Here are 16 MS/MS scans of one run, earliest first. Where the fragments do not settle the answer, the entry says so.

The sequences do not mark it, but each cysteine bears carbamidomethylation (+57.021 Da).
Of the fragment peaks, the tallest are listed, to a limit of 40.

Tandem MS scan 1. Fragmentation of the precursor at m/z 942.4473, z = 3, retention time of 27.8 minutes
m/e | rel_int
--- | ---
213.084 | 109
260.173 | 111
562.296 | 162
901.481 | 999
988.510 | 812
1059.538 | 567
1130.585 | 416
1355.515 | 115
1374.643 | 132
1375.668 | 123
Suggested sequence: IGKHADEGGEGVTEADEAASPELTSAQR
Match probability: 0.60
Assignments: 562.296 -> y5, 901.481 -> y8, 988.510 -> y9, 1059.538 -> y10, 1130.585 -> y11, 1374.643 -> y13

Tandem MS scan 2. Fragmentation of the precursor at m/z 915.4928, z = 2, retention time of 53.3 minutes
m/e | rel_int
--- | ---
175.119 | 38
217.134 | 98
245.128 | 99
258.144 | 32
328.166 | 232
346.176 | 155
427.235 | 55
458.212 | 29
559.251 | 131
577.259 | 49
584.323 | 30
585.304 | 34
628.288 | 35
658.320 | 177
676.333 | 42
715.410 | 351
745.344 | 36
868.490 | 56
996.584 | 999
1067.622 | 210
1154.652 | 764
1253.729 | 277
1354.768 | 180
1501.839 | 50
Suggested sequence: SGSPFTVSAPALPSRVEK
Match probability: 0.90
Assignments: 715.410 -> y6, 996.584 -> y9, 1067.622 -> y10, 1154.652 -> y11, 1253.729 -> y12, 1354.768 -> y13, 1501.839 -> y14, 577.259 -> b6, 676.333 -> b7, 258.144 -> y2-H2O, 559.251 -> b6-H2O, 658.320 -> b7-H2O, 217.134 -> internal-PF-CO, 245.128 -> internal-PF, 328.166 -> internal-PFT-H2O, 346.176 -> internal-PFT

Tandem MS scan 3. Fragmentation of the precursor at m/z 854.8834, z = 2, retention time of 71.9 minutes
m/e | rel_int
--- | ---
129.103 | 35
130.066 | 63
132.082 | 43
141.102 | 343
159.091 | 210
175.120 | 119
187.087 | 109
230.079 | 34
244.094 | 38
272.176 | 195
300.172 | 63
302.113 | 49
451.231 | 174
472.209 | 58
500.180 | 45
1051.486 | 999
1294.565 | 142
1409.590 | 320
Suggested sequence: LWDGGEPGPYADFER
Match probability: 0.90
Assignments: 175.120 -> y1, 451.231 -> y3, 1051.486 -> y9, 1294.565 -> y12, 1409.590 -> y13, 300.172 -> b2, 272.176 -> a2, 230.079 -> internal-DGG, 244.094 -> internal-GGE, 302.113 -> internal-WD, 159.091 -> immonium W

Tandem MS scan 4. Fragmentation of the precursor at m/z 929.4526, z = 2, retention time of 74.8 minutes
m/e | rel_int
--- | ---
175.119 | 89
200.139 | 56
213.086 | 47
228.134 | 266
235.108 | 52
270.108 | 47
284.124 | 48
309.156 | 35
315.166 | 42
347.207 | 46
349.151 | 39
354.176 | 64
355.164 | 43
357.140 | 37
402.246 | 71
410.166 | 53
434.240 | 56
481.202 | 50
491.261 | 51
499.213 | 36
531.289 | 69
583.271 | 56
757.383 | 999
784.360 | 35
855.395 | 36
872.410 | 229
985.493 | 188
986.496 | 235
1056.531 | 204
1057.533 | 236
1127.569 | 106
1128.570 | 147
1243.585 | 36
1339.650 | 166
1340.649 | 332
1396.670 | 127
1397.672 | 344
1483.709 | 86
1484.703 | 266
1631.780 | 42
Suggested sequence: GGIFSGPDAALDPEEQVR
Match probability: 0.99
Assignments: 175.119 -> y1, 402.246 -> y3, 531.289 -> y4, 757.383 -> y6, 872.410 -> y7, 985.493 -> y8, 1056.531 -> y9, 1127.569 -> y10, 1339.650 -> y12, 1396.670 -> y13, 1483.709 -> y14, 228.134 -> b3, 986.496 -> b11, 784.360 -> b9-H2O, 855.395 -> b10-H2O, 200.139 -> a3, 213.086 -> internal-PD, 235.108 -> internal-FS, 270.108 -> internal-GPD, 284.124 -> internal-PDA, 355.164 -> internal-PDAA, 357.140 -> internal-SGPD, 583.271 -> internal-PEEQV, 1057.533 -> y9 M+1, 1128.570 -> y10 M+1

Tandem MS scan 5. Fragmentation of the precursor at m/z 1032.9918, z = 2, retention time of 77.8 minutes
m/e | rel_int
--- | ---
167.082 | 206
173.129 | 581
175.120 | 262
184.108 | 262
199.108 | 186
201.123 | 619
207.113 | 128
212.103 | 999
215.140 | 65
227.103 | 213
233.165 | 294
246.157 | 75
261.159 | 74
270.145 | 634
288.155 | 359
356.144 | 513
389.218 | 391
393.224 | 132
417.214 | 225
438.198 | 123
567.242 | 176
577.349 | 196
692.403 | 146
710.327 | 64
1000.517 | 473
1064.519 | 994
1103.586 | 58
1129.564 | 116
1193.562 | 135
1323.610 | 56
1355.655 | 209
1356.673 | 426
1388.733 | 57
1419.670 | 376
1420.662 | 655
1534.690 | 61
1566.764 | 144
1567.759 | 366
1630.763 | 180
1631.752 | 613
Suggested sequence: TVSFPNPEEPGAM(ox)DLAFAR
Match probability: 0.99
Assignments: 175.120 -> y1, 246.157 -> y2, 393.224 -> y3, 577.349 -> y5, 1064.519 -> y10, 1193.562 -> y11, 1419.670 -> y13, 710.327 -> y13 2+, 1630.763 -> y15, 201.123 -> b2, 288.155 -> b3, 1000.517 -> y10-CH4SO, 1129.564 -> y11-CH4SO, 1355.655 -> y13-CH4SO, 1566.764 -> y15-CH4SO, 270.145 -> b3-H2O, 417.214 -> b4-H2O, 173.129 -> a2, 184.108 -> internal-PN-CO, 199.108 -> internal-PE-CO, 212.103 -> internal-PN, 227.103 -> internal-PE, 356.144 -> internal-PEE, 438.198 -> internal-PNPE, 567.242 -> internal-PNPEE

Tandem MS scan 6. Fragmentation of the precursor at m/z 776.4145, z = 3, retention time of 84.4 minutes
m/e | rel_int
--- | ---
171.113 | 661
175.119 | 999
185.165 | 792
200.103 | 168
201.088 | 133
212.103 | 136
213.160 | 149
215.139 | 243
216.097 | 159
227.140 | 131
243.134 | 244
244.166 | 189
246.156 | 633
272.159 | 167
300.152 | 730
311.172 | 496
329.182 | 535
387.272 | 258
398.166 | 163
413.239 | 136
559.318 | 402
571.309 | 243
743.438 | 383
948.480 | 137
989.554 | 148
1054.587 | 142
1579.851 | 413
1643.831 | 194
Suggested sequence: SAIGIEIPNADKEM(ox)VALGDVLR
Match probability: 0.90
Assignments: 175.119 -> y1, 387.272 -> y3, 559.318 -> y5, 743.438 -> y7, 989.554 -> y9, 1643.831 -> y15, 272.159 -> b3, 329.182 -> b4, 571.309 -> b6, 413.239 -> y8-NH3 2+, 1054.587 -> y10-CH4SO, 1579.851 -> y15-CH4SO, 311.172 -> b4-H2O, 244.166 -> a3, 171.113 -> internal-IG, 185.165 -> internal-VL-CO, 212.103 -> internal-PN, 213.160 -> internal-VL, 215.139 -> internal-IE-CO, 243.134 -> internal-IE, 300.152 -> internal-GIE, 398.166 -> internal-PNAD

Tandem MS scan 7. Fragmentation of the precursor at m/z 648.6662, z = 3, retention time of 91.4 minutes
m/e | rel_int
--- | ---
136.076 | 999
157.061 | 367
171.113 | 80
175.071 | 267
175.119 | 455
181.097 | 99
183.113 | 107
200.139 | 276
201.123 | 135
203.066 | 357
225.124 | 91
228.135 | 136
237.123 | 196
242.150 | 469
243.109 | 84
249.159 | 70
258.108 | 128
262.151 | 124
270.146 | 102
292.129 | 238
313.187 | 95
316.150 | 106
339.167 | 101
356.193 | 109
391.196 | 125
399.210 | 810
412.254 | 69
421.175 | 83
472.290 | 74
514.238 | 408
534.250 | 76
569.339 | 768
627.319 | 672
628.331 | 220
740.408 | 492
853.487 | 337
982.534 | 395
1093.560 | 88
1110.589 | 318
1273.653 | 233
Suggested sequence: SDLQNLYQELILDHSR
Match probability: 0.99
Assignments: 175.119 -> y1, 262.151 -> y2, 399.210 -> y3, 514.238 -> y4, 627.319 -> y5, 740.408 -> y6, 853.487 -> y7, 982.534 -> y8, 1110.589 -> y9, 1273.653 -> y10, 203.066 -> b2, 316.150 -> b3, 1093.560 -> y9-NH3, 628.331 -> y10-H2O 2+, 175.071 -> a2, 200.139 -> internal-NL-CO, 228.135 -> internal-NL, 242.150 -> internal-LQ, 243.109 -> internal-QN, 258.108 -> internal-QE, 292.129 -> internal-YQ, 356.193 -> internal-LQN, 391.196 -> internal-NLY, 421.175 -> internal-YQE, 136.076 -> immonium Y

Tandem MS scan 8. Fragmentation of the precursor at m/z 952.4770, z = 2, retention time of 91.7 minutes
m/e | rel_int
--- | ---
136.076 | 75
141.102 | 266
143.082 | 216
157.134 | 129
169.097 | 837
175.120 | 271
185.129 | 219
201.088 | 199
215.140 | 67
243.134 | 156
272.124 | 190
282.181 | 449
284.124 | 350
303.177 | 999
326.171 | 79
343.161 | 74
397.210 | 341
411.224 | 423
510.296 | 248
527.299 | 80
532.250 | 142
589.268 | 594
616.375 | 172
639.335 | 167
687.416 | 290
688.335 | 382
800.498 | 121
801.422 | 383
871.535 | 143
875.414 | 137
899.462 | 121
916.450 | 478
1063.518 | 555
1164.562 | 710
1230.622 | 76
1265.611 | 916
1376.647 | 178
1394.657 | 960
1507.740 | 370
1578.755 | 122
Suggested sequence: LDPALETTFDIVGGGDQR
Match probability: 0.99
Assignments: 175.120 -> y1, 303.177 -> y2, 532.250 -> y5, 589.268 -> y6, 688.335 -> y7, 801.422 -> y8, 916.450 -> y9, 1063.518 -> y10, 1164.562 -> y11, 1265.611 -> y12, 1394.657 -> y13, 1507.740 -> y14, 326.171 -> b3, 397.210 -> b4, 510.296 -> b5, 639.335 -> b6, 1376.647 -> y13-H2O, 141.102 -> internal-PA-CO, 157.134 -> internal-AL-CO, 169.097 -> internal-PA, 185.129 -> internal-AL, 215.140 -> internal-LE-CO, 243.134 -> internal-LE, 282.181 -> internal-PAL, 284.124 -> internal-DPA, 411.224 -> internal-PALE

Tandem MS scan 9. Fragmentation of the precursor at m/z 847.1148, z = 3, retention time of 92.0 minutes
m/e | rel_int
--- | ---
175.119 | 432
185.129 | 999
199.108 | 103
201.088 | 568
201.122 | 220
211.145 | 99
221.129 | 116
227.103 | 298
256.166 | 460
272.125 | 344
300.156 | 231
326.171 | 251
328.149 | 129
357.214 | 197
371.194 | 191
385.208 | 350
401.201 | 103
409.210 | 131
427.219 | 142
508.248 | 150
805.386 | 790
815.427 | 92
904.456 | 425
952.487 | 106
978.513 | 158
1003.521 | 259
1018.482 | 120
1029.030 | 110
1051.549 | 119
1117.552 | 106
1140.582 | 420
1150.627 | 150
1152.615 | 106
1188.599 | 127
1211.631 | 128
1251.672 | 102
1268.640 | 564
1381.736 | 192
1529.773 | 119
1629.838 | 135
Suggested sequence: LAAEVTPEVTFLGAHVVPAEFADR
Match probability: 0.99
Assignments: 175.119 -> y1, 508.248 -> y4, 805.386 -> y7, 904.456 -> y8, 1003.521 -> y9, 1140.582 -> y10, 1211.631 -> y11, 1268.640 -> y12, 1381.736 -> y13, 1629.838 -> y15, 815.427 -> y15 2+, 185.129 -> b2, 256.166 -> b3, 385.208 -> b4, 357.214 -> a4, 199.108 -> internal-TP, 201.088 -> internal-AE, 201.122 -> internal-VT, 227.103 -> internal-PE, 272.125 -> internal-AAE, 300.156 -> internal-AEV, 326.171 -> internal-PEV, 328.149 -> internal-TPE, 371.194 -> internal-AAEV, 401.201 -> internal-AEVT, 427.219 -> internal-EVTP

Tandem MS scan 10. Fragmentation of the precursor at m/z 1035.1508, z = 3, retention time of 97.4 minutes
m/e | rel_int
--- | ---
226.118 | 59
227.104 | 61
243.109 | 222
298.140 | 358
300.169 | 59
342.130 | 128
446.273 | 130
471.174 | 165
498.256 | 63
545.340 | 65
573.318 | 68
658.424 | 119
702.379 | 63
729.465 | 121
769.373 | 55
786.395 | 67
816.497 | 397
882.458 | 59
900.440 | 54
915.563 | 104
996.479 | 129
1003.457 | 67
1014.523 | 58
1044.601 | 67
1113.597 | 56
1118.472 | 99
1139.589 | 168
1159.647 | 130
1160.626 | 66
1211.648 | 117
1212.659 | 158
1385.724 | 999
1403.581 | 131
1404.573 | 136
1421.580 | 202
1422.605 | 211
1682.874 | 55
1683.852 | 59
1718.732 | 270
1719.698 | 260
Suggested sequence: YRGPVEDADDESSPAEPEDEVSAIVSALR
Match probability: 0.90
Assignments: 446.273 -> y4, 545.340 -> y5, 658.424 -> y6, 729.465 -> y7, 816.497 -> y8, 915.563 -> y9, 1044.601 -> y10, 1159.647 -> y11, 1385.724 -> y13, 1682.874 -> y16, 573.318 -> b5, 1003.457 -> b9, 1118.472 -> b10, 1421.580 -> b13, 1718.732 -> b16, 1403.581 -> b13-H2O, 1404.573 -> b13-NH3, 227.104 -> internal-EP, 298.140 -> internal-PAE, 342.130 -> internal-PED, 471.174 -> internal-EPED

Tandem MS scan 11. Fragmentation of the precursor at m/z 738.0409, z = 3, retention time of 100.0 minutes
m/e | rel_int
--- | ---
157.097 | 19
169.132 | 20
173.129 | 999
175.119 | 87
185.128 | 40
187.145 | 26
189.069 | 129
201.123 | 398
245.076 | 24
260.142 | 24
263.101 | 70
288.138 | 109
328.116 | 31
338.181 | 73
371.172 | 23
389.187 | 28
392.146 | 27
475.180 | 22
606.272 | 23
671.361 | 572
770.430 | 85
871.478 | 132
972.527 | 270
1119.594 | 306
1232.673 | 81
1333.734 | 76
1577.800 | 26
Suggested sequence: TVMGVFDETLFTTVPHVYR
Match probability: 0.99
Assignments: 175.119 -> y1, 338.181 -> y2, 671.361 -> y5, 770.430 -> y6, 871.478 -> y7, 972.527 -> y8, 1119.594 -> y9, 1232.673 -> y10, 1333.734 -> y11, 1577.800 -> y13, 201.123 -> b2, 389.187 -> b4, 371.172 -> b4-H2O, 173.129 -> a2, 157.097 -> internal-GV, 189.069 -> internal-MG, 245.076 -> internal-DE, 263.101 -> internal-FD, 288.138 -> internal-VMG, 392.146 -> internal-FDE

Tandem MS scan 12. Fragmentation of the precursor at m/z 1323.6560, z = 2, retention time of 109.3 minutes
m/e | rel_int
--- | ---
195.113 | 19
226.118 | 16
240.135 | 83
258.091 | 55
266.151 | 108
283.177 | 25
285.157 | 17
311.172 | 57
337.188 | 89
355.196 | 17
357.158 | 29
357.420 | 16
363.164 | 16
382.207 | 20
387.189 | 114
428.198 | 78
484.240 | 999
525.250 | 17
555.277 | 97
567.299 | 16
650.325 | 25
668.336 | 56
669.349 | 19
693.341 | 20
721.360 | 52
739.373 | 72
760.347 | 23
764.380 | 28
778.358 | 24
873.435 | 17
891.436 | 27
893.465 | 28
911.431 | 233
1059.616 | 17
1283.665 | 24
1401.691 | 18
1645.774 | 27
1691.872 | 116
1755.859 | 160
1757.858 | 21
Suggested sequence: VGTFGGMQIPSVAVFM(ox)DGYQLGVEK
Match probability: 0.60
Assignments: 893.465 -> y8, 1401.691 -> y12, 1755.859 -> y16, 778.358 -> b8, 891.436 -> b9, 1691.872 -> y16-CH4SO, 240.135 -> b3-H2O, 760.347 -> b8-H2O, 873.435 -> b9-H2O

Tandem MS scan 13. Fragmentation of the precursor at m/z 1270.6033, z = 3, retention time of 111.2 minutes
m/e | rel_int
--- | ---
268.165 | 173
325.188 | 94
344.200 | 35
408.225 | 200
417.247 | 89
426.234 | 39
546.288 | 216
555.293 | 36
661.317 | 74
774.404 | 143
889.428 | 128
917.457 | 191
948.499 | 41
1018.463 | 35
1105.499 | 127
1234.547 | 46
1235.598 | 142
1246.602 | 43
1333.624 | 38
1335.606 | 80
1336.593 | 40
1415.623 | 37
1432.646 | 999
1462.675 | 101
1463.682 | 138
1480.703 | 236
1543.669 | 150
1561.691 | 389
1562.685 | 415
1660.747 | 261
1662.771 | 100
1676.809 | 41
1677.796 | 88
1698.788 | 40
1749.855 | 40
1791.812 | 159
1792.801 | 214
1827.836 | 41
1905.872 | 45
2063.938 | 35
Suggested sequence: LIDYGFHAPTMSFPVAGTLMVEPTESEDLDEIER
Match probability: 0.99
Assignments: 417.247 -> y3, 546.288 -> y4, 661.317 -> y5, 774.404 -> y6, 889.428 -> y7, 1018.463 -> y8, 1105.499 -> y9, 1234.547 -> y10, 1335.606 -> y11, 1432.646 -> y12, 1561.691 -> y13, 1660.747 -> y14, 1791.812 -> y15, 917.457 -> b8, 1246.602 -> b11, 1333.624 -> b12, 1480.703 -> b13, 1676.809 -> b15, 1415.623 -> y12-NH3, 1543.669 -> y13-H2O, 1462.675 -> b13-H2O, 268.165 -> internal-PVA, 325.188 -> internal-PVAG, 344.200 -> internal-FPV, 426.234 -> internal-PVAGT, 1463.682 -> b13-H2O M+1, 1562.685 -> y13 M+1, 1792.801 -> y15 M+1

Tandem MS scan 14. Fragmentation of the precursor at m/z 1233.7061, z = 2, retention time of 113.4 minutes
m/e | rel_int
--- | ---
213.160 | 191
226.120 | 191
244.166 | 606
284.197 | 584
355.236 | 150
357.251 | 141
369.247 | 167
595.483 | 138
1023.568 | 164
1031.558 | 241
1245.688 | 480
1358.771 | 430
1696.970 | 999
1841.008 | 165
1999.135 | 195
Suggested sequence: LVALAGTGSPQILTLSANSLAMLPK
Match probability: 0.90
Assignments: 244.166 -> y2, 357.251 -> y3, 1031.558 -> y10, 1245.688 -> y12, 1358.771 -> y13, 1696.970 -> y16, 1841.008 -> y18, 213.160 -> b2, 284.197 -> b3, 226.120 -> internal-PQ, 355.236 -> internal-QIL

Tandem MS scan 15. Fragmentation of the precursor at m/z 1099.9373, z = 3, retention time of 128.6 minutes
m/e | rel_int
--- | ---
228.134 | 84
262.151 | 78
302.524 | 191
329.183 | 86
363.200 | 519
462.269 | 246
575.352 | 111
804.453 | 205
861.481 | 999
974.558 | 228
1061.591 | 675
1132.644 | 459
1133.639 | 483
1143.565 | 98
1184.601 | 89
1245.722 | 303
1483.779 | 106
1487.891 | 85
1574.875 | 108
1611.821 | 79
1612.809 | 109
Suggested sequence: INPIRFENAEANLEISGALLASLGQTLVTSR
Match probability: 0.90
Assignments: 262.151 -> y2, 363.200 -> y3, 462.269 -> y4, 575.352 -> y5, 804.453 -> y7, 861.481 -> y8, 974.558 -> y9, 1061.591 -> y10, 1132.644 -> y11, 1245.722 -> y12, 228.134 -> b2, 1184.601 -> b10, 1611.821 -> b14, 329.183 -> internal-ISGA, 1133.639 -> y11 M+1

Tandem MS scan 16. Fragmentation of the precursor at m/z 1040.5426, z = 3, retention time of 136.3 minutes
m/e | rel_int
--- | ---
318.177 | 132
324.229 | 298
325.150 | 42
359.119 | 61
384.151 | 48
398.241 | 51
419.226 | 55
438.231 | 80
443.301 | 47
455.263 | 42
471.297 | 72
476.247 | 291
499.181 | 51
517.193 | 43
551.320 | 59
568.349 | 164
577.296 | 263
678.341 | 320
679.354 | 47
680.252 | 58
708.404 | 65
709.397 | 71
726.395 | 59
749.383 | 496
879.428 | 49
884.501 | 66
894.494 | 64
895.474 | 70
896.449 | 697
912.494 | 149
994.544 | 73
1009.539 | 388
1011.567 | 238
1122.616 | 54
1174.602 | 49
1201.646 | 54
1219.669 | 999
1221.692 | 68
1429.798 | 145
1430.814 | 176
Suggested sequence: AVLGNLSAWVYGTGADDPLPLLFATTGTNGK
Match probability: 0.99
Assignments: 318.177 -> y3, 419.226 -> y4, 476.247 -> y5, 577.296 -> y6, 678.341 -> y7, 749.383 -> y8, 896.449 -> y9, 1009.539 -> y10, 1122.616 -> y11, 1219.669 -> y12, 1429.798 -> y14, 455.263 -> b5, 568.349 -> b6, 912.494 -> b9, 1011.567 -> b10, 879.428 -> y9-NH3, 1201.646 -> y12-H2O, 438.231 -> b5-NH3, 551.320 -> b6-NH3, 708.404 -> b8-H2O, 709.397 -> b8-NH3, 894.494 -> b9-H2O, 895.474 -> b9-NH3, 994.544 -> b10-NH3, 884.501 -> a9, 324.229 -> internal-LPL, 359.119 -> internal-GADD, 398.241 -> internal-LGNL, 471.297 -> internal-PLLF, 1430.814 -> y14 M+1

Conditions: Source species: Microbacterium sp. The sample: strain: HG3. enzyme=trypsin. Source instrument: Q Exactive HF.